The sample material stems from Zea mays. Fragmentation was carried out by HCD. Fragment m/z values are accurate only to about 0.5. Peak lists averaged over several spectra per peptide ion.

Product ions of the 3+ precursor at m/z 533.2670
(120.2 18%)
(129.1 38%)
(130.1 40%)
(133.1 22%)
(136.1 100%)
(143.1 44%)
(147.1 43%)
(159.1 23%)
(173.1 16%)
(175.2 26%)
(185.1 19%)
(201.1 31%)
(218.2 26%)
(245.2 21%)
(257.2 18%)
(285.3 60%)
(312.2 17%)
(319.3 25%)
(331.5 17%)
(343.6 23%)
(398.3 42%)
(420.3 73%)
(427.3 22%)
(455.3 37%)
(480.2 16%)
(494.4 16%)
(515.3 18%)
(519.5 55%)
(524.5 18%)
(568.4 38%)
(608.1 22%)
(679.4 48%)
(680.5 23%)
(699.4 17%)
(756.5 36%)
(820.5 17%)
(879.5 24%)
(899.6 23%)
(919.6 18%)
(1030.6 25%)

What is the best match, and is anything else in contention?
* AVFHIMGYC(+57.02)VTTAK (prob. 0.99)

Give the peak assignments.
120.2 = imm. F; 129.1 = y(1)-H2O; 136.1 = imm. Y; 143.1 = a(2); 147.1 = y(1); 218.2 = y(2); 319.3 = y(3); 420.3 = y(4); 427.3 = a(4); 455.3 = b(4); 519.5 = y(5); 568.4 = b(5); 679.4 = y(6); 680.5 = y(6) 13C; 699.4 = b(6); 756.5 = b(7); 899.6 = y(8); 919.6 = b(8); 1030.6 = y(9)

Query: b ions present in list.
b4, b5, b6, b7 and b8.